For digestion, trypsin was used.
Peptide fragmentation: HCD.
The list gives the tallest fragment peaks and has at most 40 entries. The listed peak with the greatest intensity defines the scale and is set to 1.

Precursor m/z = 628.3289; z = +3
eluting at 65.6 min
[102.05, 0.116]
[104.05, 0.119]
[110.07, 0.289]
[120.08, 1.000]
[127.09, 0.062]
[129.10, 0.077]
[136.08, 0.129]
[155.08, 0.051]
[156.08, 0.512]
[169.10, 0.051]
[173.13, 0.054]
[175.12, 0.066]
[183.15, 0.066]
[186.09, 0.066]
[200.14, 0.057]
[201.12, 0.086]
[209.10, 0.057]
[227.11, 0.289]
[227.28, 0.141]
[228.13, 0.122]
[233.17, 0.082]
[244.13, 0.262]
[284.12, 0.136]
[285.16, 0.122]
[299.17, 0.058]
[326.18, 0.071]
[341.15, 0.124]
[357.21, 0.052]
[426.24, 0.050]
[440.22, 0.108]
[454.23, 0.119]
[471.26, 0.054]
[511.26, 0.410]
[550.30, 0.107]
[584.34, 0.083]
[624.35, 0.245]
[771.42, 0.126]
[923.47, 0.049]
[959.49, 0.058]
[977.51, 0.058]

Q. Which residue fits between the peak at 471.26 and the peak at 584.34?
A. The gap amounts to 113.08; the matching residue is leucine or isoleucine (L/I) at residue mass 113.08.

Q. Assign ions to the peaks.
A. {"immonium F": 120.08, "y1+": 156.08, "y5+": 511.26, "y2+": 227.11, "immonium H": 110.07, "b3+": 244.13, "y6+": 624.35, "internal PAD": 284.12, "y7+": 771.42, "internal GPAD": 341.15, "internal IN": 228.13, "internal NLG": 285.16, "b5-NH3+": 454.23, "y4+": 440.22, "b6+": 584.34, "y3+": 326.18, "internal AN": 186.09, "internal GP-CO": 127.09, "internal LAN": 299.17, "y9+": 959.49, "internal IN-CO": 200.14, "y2-H2O+": 209.10, "b5+": 471.26, "b4+": 357.21, "internal GP": 155.08, "internal PA": 169.10}

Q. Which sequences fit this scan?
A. SGVINLGPADSTFLANVAH, 0.99

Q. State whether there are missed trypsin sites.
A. None.

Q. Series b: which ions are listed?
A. b3, b4, b5 and b6.

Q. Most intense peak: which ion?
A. That's immonium F at m/z 120.08, in other words the immonium ion of phenylalanine.